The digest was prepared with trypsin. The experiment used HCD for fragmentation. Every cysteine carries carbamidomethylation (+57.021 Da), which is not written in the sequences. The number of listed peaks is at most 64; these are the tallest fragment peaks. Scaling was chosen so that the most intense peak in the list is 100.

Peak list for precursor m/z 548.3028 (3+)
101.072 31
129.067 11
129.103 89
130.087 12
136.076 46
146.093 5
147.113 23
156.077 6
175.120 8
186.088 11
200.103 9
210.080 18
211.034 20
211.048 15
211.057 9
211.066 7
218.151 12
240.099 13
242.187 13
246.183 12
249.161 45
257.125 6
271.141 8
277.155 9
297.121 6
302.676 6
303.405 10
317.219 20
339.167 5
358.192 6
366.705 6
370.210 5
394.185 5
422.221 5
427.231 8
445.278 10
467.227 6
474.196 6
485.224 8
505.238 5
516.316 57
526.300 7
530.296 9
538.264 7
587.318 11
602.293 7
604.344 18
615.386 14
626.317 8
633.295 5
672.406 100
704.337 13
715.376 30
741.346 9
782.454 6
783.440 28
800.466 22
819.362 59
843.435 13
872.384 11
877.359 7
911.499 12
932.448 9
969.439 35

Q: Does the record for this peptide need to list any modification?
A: No, none to report.

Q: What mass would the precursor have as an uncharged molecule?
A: 1641.887 Da, the result of (m/z minus 1.00728) times 3.

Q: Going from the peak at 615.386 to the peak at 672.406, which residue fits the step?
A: The interval measures 57.020 and matches glycine (G), residue mass 57.021.

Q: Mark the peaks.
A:
y1 +K	147.113
y2 +V	246.183
y3 +A	317.219
y4 +Q	445.278
y5 +A	516.316
y6 +V	615.386
y7 +G	672.406
y8 +Q	800.466
b2 +LK	242.187
b6	530.296
b7 +G	587.318
b8 +Q	715.376
b8^2	358.192
b9 +Q	843.435
b9^2	422.221
y1-H2O	129.103
y1-NH3	130.087
y8-NH3	783.440
y9-NH3	911.499
AQA internal	271.141
VAQA internal	370.210
Imm-Q	101.072

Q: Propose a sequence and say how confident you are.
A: LKGSGSGQQQGVAQAVK, probability 0.99

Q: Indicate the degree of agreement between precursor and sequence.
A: The calculated m/z equals 548.3006; accordingly, the error equals +4.1 ppm.